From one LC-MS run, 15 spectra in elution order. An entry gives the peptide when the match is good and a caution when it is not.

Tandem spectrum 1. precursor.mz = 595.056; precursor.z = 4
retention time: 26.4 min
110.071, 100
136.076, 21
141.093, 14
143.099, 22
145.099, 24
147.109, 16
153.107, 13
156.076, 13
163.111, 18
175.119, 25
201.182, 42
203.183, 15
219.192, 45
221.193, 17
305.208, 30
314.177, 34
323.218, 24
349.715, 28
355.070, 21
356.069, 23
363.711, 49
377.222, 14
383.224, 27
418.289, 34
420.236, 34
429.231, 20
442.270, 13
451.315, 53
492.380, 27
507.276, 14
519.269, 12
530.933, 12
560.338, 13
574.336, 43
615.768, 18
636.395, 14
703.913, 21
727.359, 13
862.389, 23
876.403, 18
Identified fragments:
ion	m/z
immonium H	110.071
y1	175.119
b5^3+	383.224
b1	420.236
y4	519.269
b5^2+	574.336
y10^2+	615.768
y7	862.389
Best hit: [iTRAQ8plex]-DHTGK[iTRAQ8plex]PPC[Propionamide]PMDC[Carbamidomethyl]AIR (confidence 0.40)

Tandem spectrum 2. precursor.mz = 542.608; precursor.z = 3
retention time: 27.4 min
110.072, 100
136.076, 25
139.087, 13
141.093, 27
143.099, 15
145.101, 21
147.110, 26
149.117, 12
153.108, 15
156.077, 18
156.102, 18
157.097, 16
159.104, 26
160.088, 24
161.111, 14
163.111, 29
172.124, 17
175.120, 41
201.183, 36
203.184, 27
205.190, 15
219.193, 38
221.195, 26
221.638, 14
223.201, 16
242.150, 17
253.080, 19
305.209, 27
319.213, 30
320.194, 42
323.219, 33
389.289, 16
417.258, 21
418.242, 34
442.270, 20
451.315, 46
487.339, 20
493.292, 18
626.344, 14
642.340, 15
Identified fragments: nothing assigned
Best hit: none found

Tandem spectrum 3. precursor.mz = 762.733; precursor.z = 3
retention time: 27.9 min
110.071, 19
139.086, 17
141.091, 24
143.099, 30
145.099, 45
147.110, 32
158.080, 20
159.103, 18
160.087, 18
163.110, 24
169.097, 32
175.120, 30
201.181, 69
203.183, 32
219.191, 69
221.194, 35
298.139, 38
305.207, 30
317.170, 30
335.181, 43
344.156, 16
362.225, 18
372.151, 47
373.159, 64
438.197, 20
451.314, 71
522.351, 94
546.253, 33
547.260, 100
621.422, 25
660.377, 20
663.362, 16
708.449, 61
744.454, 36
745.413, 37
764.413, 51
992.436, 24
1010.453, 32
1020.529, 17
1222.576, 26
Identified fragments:
ion	m/z
immonium H	110.071
b5^2+	298.139
y1	451.314
y2	522.351
y3	621.422
y4	708.449
b9-H2O	992.436
b9	1010.453
Best hit: LSHQEDQTAPAEGTLSVAK[iTRAQ8plex] (confidence 0.90)
Modified residues: an iTRAQ 8-plex tag on K19; Monoisotopic mass: 2285.1806 Da

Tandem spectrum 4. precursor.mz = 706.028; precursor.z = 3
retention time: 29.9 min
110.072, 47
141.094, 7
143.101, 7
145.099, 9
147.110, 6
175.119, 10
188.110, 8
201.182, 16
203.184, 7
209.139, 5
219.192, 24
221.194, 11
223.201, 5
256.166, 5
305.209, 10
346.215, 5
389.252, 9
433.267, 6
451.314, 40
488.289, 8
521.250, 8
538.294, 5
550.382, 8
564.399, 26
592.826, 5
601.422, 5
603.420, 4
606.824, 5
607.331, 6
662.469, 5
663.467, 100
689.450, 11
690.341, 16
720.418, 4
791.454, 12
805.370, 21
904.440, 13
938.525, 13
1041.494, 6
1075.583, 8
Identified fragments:
ion	m/z
immonium H	110.072
y1	175.119
y3	389.252
b1	433.267
y9^2+	521.250
b7^2+	538.294
b8^2+	606.824
b3	607.331
y6	690.341
b4	720.418
b5	791.454
y7	805.370
y8	904.440
b6	938.525
y9	1041.494
b7	1075.583
Best hit: [iTRAQ8plex]-QSSLAFHHVN[Deamidated]GEDLTR (confidence 0.99)
Modified residues: an iTRAQ 8-plex tag on the N-terminus and deamidation on N10; Monoisotopic mass: 2115.0652 Da

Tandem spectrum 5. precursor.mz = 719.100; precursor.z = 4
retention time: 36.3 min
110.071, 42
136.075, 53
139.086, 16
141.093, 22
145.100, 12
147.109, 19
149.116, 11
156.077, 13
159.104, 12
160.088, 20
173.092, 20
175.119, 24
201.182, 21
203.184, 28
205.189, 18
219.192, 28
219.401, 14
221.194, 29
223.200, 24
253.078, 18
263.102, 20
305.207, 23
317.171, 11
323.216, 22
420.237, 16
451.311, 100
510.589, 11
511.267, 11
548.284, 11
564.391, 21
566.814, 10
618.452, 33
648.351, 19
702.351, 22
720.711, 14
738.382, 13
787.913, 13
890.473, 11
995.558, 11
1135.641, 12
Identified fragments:
ion	m/z
immonium H	110.071
immonium Y	136.075
b2	263.102
whole tag	305.207
y1	451.311
y2	564.391
y8^2+	566.814
y11^2+	738.382
y12^2+	787.913
y7	995.558
Best hit: FDASNVGATDTGYVDVEHGSESALK[iTRAQ8plex] (confidence 0.90)
Modified residues: an iTRAQ 8-plex tag on K25; Monoisotopic mass: 2872.3670 Da

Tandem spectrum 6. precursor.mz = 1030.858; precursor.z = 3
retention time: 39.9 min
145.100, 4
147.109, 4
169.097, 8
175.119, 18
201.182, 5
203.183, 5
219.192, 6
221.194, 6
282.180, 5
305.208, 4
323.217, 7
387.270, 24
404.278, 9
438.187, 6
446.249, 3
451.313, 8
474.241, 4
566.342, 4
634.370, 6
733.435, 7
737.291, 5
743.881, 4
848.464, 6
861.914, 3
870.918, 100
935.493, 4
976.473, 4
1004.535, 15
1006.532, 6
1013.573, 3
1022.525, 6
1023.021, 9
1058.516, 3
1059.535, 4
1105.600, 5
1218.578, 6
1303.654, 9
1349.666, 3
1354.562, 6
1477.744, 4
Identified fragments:
ion	m/z
internal-PAL	282.180
b1	404.278
y1	451.313
y2	566.342
b3	634.370
b4	733.435
b5	848.464
b6	935.493
y5	976.473
b7	1006.532
b8	1105.600
y7	1218.578
b10	1349.666
b11	1477.744
Best hit: [iTRAQ8plex]-VTEVN[Deamidated]SAVEDQPALINQSC[Carbamidomethyl]YDK[iTRAQ8plex] selected as M+1 (confidence 0.90)
Modified residues: an iTRAQ 8-plex tag on the N-terminus, deamidation on N5, carbamidomethylation on C19 and an iTRAQ 8-plex tag on K22; Monoisotopic mass: 3088.5484 Da

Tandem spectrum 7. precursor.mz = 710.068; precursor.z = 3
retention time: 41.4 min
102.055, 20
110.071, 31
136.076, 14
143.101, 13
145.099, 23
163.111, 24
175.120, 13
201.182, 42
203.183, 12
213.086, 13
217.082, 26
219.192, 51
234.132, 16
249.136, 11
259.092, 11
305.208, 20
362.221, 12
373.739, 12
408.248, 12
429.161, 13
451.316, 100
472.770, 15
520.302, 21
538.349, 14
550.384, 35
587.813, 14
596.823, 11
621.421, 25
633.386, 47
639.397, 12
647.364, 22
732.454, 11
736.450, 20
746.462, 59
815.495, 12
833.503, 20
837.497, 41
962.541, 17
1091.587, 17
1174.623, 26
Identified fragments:
ion	m/z
immonium E	102.055
internal-SE	217.082
internal-EE	259.092
y1	451.316
b3	520.302
y2	550.384
y3	621.421
b4	633.386
y4	736.450
b5	746.462
b6-H2O	815.495
b6	833.503
y5	837.497
b7	962.541
b8	1091.587
b9-H2O	1174.623
Best hit: [iTRAQ8plex]-SGALLSEETVTDAVK[iTRAQ8plex] (confidence 0.99)
Modified residues: an iTRAQ 8-plex tag on the N-terminus and an iTRAQ 8-plex tag on K15; Monoisotopic mass: 2127.1884 Da; Termini: one end was not made by the enzyme

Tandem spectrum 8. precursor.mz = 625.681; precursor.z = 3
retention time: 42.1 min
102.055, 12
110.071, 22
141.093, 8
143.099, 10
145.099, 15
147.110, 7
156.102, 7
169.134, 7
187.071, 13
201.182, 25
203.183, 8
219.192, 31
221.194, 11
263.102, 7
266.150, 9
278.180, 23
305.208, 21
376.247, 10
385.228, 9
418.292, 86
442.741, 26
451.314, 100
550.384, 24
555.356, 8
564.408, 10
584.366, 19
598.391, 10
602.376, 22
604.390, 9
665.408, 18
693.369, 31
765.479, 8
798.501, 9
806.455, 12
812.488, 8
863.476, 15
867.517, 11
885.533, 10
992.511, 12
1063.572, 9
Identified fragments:
ion	m/z
immonium E	102.055
b1	376.247
y1	451.314
y2	550.384
y3	665.408
b4	693.369
b5	806.455
y4	812.488
b6	863.476
b7	992.511
b8	1063.572
Best hit: [iTRAQ8plex]-ASSE[Methyl]LGEAFDVK[iTRAQ8plex] (confidence 0.85)
Modified residues: an iTRAQ 8-plex tag on the N-terminus, methylation on E4 and an iTRAQ 8-plex tag on K12; Monoisotopic mass: 1874.0247 Da

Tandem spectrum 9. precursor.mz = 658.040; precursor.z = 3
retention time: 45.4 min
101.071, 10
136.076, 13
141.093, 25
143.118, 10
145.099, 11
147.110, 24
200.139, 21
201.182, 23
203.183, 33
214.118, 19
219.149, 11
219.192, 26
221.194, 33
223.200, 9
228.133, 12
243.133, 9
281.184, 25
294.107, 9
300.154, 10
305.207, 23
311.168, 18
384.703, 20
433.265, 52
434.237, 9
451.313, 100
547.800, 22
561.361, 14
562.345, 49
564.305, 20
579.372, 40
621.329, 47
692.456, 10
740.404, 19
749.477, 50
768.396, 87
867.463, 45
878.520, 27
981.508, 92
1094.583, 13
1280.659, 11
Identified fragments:
ion	m/z
immonium Q	101.071
internal-NI-CO	200.139
internal-VN	214.118
internal-NI	228.133
internal-IE	243.133
internal-IEG	300.154
b1	433.265
y1	451.313
y2-H2O	561.361
y2-NH3	562.345
b2	564.305
y2	579.372
b3	621.329
y3	692.456
a4	740.404
y4	749.477
b4	768.396
b5	867.463
y5	878.520
b6	981.508
b7	1094.583
b9	1280.659
Best hit: [iTRAQ8plex]-QMGFVNIEGLQK[iTRAQ8plex] (confidence 0.99)
Modified residues: an iTRAQ 8-plex tag on the N-terminus and an iTRAQ 8-plex tag on K12; Monoisotopic mass: 1971.1073 Da; Termini: one end was not made by the enzyme

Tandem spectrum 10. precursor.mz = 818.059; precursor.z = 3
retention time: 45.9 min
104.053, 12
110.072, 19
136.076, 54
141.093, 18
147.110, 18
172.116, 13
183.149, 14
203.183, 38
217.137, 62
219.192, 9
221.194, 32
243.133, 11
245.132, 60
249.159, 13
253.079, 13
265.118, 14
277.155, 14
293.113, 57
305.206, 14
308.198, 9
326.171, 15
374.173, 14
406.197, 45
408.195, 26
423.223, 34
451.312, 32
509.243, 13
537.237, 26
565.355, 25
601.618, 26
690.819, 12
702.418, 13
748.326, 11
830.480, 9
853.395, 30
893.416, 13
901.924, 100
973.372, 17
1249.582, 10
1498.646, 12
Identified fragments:
ion	m/z
immonium M	104.053
immonium H	110.072
immonium Y	136.076
a2	217.137
internal-EL	243.133
b2	245.132
internal-LY-CO	249.159
internal-YE-CO	265.118
internal-LY	277.155
internal-YE	293.113
internal-LPP	308.198
internal-PLD	326.171
internal-LYE	406.197
b3	408.195
internal-PPLD	423.223
y1	451.312
a4	509.243
b4	537.237
y2	565.355
y9^2+	690.819
y3	702.418
y10^2+	748.326
y4	830.480
y12^2+	853.395
y13-NH3^2+	893.416
y13^2+	901.924
y8	1249.582
Best hit: MLYELPPLDMGSC[Carbamidomethyl]DQHNK[iTRAQ8plex] (confidence 0.99)
Modified residues: carbamidomethylation on C13 and an iTRAQ 8-plex tag on K18; Monoisotopic mass: 2451.1539 Da

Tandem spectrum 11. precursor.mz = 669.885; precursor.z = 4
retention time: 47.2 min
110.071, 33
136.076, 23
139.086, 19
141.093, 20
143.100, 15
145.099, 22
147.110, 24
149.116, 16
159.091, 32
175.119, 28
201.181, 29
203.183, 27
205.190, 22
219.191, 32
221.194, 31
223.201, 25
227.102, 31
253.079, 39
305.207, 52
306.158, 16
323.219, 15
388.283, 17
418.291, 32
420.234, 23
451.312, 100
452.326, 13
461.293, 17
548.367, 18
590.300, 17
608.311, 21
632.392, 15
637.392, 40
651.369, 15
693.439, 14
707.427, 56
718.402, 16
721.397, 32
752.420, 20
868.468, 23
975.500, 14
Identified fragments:
ion	m/z
immonium W	159.091
b1	420.234
y1	451.312
b3-H2O	590.300
b3	608.311
y2	637.392
b7^2+	707.427
b4	721.397
y3	752.420
b5	868.468
Best hit: [iTRAQ8plex]-DSTLFIK[iTRAQ8plex]PELTAN[Deamidated]WK[iTRAQ8plex] (confidence 0.98)
Modified residues: an iTRAQ 8-plex tag on the N-terminus, an iTRAQ 8-plex tag on K7, deamidation on N13 and an iTRAQ 8-plex tag on K15; Monoisotopic mass: 2675.5302 Da

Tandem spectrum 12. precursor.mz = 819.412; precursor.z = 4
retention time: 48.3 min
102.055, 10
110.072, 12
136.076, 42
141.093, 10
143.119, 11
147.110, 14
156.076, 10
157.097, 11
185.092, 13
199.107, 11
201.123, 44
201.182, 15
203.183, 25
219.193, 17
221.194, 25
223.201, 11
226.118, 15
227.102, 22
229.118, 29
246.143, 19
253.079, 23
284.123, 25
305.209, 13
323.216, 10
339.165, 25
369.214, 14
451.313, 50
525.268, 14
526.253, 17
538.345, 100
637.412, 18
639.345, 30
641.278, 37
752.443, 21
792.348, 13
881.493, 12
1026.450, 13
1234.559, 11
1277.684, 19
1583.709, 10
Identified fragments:
ion	m/z
immonium E	102.055
immonium H	110.072
immonium Y	136.076
internal-VG	157.097
internal-PE-CO	199.107
a2	201.123
internal-AGP	226.118
internal-PE	227.102
b2	229.118
internal-PEG	284.123
whole tag	305.209
b4-H2O	339.165
y1	451.313
y2	538.345
y3	637.412
y9^2+	639.345
internal-PEGLED	641.278
y4	752.443
b16^2+	792.348
y5	881.493
b13	1234.559
y9	1277.684
b16	1583.709
Best hit: DIAGPDHVGLGSDYEGITTVPEGLEDVSK[iTRAQ8plex] (confidence 0.90)
Modified residues: an iTRAQ 8-plex tag on K29; Monoisotopic mass: 3273.6196 Da

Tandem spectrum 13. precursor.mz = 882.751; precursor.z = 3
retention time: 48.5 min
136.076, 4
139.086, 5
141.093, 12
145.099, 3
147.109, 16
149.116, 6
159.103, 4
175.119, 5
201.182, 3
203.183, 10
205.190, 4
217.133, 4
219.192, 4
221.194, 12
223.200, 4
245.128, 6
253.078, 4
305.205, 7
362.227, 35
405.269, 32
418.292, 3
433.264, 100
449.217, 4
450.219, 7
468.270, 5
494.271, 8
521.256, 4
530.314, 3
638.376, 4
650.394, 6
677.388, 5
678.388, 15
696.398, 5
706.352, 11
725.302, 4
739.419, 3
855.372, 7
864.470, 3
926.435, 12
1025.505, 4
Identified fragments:
ion	m/z
immonium Y	136.076
y1	175.119
b1	468.270
y4	494.271
b3	638.376
y6	706.352
b4	739.419
y8	926.435
y9	1025.505
Best hit: [iTRAQ8plex]-YGITSFGSSAGC[Carbamidomethyl]EVGYPDAFTR (confidence 0.90)
Modified residues: an iTRAQ 8-plex tag on the N-terminus and carbamidomethylation on C12; Monoisotopic mass: 2645.2375 Da; Termini: one end was not made by the enzyme

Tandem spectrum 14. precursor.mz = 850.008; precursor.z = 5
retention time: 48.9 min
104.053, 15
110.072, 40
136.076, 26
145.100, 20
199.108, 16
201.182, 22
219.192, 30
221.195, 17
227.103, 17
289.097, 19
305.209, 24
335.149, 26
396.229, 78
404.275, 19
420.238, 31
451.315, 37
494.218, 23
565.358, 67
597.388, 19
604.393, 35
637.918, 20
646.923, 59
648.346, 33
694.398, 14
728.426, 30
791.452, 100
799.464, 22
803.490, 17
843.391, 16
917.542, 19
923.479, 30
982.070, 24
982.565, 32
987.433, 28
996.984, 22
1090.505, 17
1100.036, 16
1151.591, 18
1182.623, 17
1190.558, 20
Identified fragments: nothing assigned
Best hit: no peptide assigned

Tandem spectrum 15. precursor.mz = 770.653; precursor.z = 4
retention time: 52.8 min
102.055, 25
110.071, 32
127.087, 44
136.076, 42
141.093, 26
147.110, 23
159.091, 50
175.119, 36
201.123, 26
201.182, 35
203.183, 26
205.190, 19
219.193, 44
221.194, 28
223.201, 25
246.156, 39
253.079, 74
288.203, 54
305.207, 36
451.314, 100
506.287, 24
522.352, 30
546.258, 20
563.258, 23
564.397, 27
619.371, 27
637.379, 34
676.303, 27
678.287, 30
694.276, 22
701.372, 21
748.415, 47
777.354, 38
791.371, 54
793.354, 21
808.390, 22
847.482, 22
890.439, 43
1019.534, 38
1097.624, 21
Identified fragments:
ion	m/z
immonium E	102.055
immonium Y	136.076
y1	451.314
y2	522.352
y3-H2O	619.371
y3	637.379
y11^2+	748.415
b5	808.390
y7	1097.624
Best hit: [iTRAQ8plex]-ASESEAETVQFTIN[Deamidated]GLPYTVDAK[iTRAQ8plex] (confidence 0.75)

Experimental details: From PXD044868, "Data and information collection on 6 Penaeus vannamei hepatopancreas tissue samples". Species sampled: Penaeus vannamei. Experimental condition: material: hepatopancreas; treatment: white spot syndrome virus infection; time: 12 h post infection. For digestion, trypsin was used. The spectra were recorded on Q Exactive HF.